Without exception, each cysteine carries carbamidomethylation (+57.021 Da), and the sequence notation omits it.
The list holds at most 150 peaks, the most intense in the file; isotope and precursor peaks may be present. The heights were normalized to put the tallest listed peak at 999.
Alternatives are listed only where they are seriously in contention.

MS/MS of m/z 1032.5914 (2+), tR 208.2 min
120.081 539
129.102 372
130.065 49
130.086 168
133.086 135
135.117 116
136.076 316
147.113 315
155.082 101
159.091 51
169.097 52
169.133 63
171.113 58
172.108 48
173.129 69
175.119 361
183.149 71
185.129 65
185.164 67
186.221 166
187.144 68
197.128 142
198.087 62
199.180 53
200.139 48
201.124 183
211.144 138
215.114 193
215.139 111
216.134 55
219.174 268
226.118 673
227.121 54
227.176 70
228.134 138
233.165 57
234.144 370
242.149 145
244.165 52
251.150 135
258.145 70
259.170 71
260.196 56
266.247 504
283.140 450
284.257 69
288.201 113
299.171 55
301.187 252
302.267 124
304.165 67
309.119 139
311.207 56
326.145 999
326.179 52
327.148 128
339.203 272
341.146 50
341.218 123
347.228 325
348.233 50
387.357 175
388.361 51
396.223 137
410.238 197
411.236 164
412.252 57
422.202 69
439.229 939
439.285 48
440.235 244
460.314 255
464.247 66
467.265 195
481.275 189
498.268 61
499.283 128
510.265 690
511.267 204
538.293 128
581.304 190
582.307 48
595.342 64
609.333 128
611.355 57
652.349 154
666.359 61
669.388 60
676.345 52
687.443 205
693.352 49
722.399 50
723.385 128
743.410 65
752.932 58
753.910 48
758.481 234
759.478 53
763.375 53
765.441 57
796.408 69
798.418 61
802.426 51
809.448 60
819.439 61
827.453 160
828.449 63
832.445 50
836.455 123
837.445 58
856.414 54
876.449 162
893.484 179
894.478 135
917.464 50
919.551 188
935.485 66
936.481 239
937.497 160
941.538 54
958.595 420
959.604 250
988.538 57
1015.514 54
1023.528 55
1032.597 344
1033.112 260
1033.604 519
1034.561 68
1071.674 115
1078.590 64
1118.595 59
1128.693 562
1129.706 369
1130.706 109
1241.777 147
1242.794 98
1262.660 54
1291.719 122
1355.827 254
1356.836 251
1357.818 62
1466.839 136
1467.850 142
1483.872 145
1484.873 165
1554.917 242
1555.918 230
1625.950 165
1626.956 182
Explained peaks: 326.145 b3, 439.229 b4, 510.265 b5, 1128.693 y11, 958.595 y9, 129.102 y1-H2O, 234.144 y2, 1129.706 y11 M+1, 1032.597 p 2+, 347.228 y3, 147.113 y1, 339.203 int(PQL), 460.314 y4, 1355.827 y13, 1356.836 y13 M+1, 959.604 y9 M+1, 440.235 b4 M+1, 1554.917 y15, 936.481 b9, 758.481 y7, 1555.918 y15 M+1, 687.443 y6, 511.267 b5 M+1, 410.238 int(PQLA), 581.304 b6, 481.275 int(PQLAA), 1626.956 y16 M+1, 130.086 y1-NH3, 1625.950 y16, 1484.873 y14 M+1, 411.236 a4, 1241.777 y12, 1483.872 y14, 1467.850 y14-NH3 M+1, 309.119 b3-NH3, 1466.839 y14-NH3, 609.333 int(PQLAAQ), 327.148 b3 M+1, 341.218 int(NLL), 1071.674 y10, 1130.706 y11 M+2, 258.145 int(GIS), 422.202 b4-NH3, 198.087 b2, 412.252 int(LANL), 216.134 y2-H2O, 299.171 int(LAN), 759.478 y7 M+1, 348.233 y3 M+1, 582.307 b6 M+1
Shortlist:
1. [Carbamyl]-GPQLAAQNLGISLANLLLSK 99%
Modified residues: carbamylation on the N-terminus | Formula: C91H158N26O28 | Calculated mass: 2063.1739 Da | Error: -2.7 ppm | Explained intensity: 50% | Bond coverage: 16 of 19 | Organism: Homo sapiens | Neutral mass: 2063.168 Da | Residues whose order the peaks leave open: G1-P2, S12-L13, N15-L16

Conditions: The sample comes from Homo sapiens. Protease: trypsin. Which fragmentation method? HCD.